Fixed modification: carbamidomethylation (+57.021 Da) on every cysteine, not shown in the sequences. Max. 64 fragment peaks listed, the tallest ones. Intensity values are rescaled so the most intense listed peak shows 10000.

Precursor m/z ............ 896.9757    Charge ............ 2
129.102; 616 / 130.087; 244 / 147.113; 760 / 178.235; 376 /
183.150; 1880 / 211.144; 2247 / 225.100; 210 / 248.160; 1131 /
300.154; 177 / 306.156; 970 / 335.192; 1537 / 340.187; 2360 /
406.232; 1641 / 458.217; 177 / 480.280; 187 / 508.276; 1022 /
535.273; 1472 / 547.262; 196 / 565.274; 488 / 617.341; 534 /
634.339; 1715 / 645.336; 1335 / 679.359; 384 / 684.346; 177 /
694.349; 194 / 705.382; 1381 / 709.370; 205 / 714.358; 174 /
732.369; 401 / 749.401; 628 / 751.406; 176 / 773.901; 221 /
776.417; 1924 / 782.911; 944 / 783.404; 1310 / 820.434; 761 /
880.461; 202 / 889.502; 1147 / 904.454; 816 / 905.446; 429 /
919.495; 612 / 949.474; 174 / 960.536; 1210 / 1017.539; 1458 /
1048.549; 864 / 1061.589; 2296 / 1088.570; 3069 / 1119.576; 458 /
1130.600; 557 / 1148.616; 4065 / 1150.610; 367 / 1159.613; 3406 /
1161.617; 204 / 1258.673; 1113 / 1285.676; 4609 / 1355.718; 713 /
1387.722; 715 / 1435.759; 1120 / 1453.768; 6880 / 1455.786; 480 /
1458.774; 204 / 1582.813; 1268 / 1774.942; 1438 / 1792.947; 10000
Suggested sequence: PLEPAHSTAIAAVEASTK
How sure: 0.80
Other contenders: PIEPAHSTAIAAVEASTK, probability 0.20
Leucine and isoleucine cannot be told apart here.
Precursor neutral mass: 1791.937 Da
Assignments for the first candidate: y1 +K 147.113; y2 +T 248.160; y3 +S 335.192; y4 +A 406.232; y5 +E 535.273; y6 +V 634.339; y7 +A 705.382; y8 +A 776.417; y9 +I 889.502; y10 +A 960.536; y11 +T 1061.589; y12 +S 1148.616; y13 +H 1285.676; y15 +PA 1453.768; y16 +E 1582.813; b2 +PL 211.144; b3 +E 340.187; b5 +PA 508.276; b6 +H 645.336; b7 +S 732.369; b9 +TA 904.454; b10 +I 1017.539; b11 +A 1088.570; b12 +A 1159.613; b13 +V 1258.673; b14 +E 1387.722; b15 +A 1458.774; y1-H2O 129.102; y1-NH3 130.087; y12-H2O 1130.600; y15-H2O 1435.759; y16-H2O²⁺ 782.911; y16-NH3²⁺ 783.404; b7-H2O 714.358; a2 183.150; a5 480.280; a6 617.341; precursor 1792.947; HS internal 225.100; AVE internal 300.154; PAH internal 306.156; PAHSTA internal 565.274

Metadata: Species in the dataset: Spodoptera frugiperda and Trichoplusia ni. Experimental condition: strain: High Five; material: cells; extract: tryptic peptides, high pH reversed-phase prefractionated; method: MaxQuant Andromeda peak list, HCD FTMS. Digestion of the proteins employed trypsin. Charge deconvolution was applied to those fragments whose charge was readable.